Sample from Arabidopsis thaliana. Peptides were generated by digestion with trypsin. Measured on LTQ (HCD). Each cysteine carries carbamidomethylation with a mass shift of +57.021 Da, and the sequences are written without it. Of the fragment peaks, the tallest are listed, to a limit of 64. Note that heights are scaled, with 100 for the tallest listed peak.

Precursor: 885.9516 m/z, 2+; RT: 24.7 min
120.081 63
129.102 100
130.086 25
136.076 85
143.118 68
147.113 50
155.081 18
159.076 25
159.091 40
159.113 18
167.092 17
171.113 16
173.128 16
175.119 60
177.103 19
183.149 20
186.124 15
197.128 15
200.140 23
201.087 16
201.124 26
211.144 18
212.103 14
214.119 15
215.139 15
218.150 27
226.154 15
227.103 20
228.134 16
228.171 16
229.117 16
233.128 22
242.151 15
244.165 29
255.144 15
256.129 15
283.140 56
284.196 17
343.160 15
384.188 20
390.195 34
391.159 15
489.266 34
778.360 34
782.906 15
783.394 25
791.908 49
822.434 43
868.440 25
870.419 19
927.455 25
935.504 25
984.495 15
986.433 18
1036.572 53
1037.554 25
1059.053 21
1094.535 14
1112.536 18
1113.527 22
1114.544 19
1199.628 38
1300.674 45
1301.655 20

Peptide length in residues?
17 residues in total.

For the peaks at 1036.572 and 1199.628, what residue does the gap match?
A residue mass of 163.063, that of tyrosine (Y), matches the observed gap of 163.056.

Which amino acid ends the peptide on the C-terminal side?
Lysine (K)

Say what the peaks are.
147.11 = y(1), 218.15 = y(2), 390.20 = y(4), 489.27 = y(5), 822.43 = y(8), 1036.57 = y(10), 1199.63 = y(11), 1300.67 = y(12), 791.91 = y(15)^2+, 343.16 = b(4), 129.10 = y(1)-H2O, 130.09 = y(1)-NH3, 200.14 = y(2)-H2O, 201.12 = y(2)-NH3, 782.91 = y(15)-H2O^2+, 783.39 = y(15)-NH3^2+, 283.14 = int(PGQ), 384.19 = int(PGQT), 120.08 = imm(F), 136.08 = imm(Y)

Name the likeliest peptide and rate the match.
TSPGQTYTLSFVVGDAK
Posterior probability: 99%

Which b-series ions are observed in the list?
b4.